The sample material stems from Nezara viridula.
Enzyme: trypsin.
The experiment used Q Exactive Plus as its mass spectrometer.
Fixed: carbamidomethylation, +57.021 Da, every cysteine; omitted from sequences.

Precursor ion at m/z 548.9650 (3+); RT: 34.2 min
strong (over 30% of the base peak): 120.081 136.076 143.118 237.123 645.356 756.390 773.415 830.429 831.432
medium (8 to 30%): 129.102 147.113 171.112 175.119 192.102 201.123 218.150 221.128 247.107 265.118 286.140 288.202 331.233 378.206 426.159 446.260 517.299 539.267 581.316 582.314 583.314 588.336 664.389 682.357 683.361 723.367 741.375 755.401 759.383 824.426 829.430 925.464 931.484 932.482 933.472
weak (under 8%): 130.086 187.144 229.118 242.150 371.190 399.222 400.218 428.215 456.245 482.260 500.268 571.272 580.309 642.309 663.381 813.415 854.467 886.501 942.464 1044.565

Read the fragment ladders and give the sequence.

With a charge of 3+, the precursor at m/z 548.9650 amounts to 1643.873 Da as a neutral molecule.

y series, read from the C-terminus, beginning at water plus a proton (19.018):
y1 147.113: +128.095 = K
y2 218.150: +71.037 = A
y3 331.233: +113.083 = L/I
y4 446.260: +115.027 = D
y5 517.299: +71.039 = A
y6 588.336: +71.037 = A
y7 645.356: +57.020 = G
y8 773.415: +128.059 = Q
y9 886.501: +113.086 = L/I
y11 1044.565: +158.064 = maybe A + S, or G + T; order not shown
How far from the last y ion to MH+? 600.32 = a gap (residues unknown)

Series: b; read from: N-terminus; start: a proton (1.007):
b2 171.112: +170.105 = maybe A + V, or G + L/I; order not shown
b3 286.140: +115.028 = D
b4 399.222: +113.082 = L/I
b5 500.268: +101.046 = T
b ion 759.383: +259.115 = maybe C(+57.02) + V, or M + Q; order not shown

Across the two ladders, b 500.268 to the complement of y 1044.565: 101.05 = T

These singly charged ions give only part of the sequence: <gap 170.105>DLTT<gap 158.064>LQGAADLAK. Mass does not tell L from I, so L stands for either.

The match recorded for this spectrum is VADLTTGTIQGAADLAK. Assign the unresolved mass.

- VA: calculated 170.106, observed 170.105
- GT: calculated 158.069, observed 158.064
The whole peptide comes to 1643.873 Da, against 1643.873 measured.

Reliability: almost certain
Fragment ions: y1 (147.113), y2 (218.150), y3 (331.233), y4 (446.260), y5 (517.299), y6 (588.336), y7 (645.356), y8 (773.415), y9 (886.501), y11 (1044.565), b2 (171.112), b3 (286.140), b4 (399.222), b5 (500.268), b8 (759.383), y1-H2O (129.102), y1-NH3 (130.086), y2-NH3 (201.123), y8-H2O (755.401), y8-NH3 (756.390), y8-H2O²⁺ (378.206), b5-H2O (482.260), b6-H2O (583.314), b8-H2O (741.375), b9-H2O (854.467), a2 (143.118), DL internal (229.118), IQ internal (242.150), AADL internal (371.190), GTIQ internal (400.218)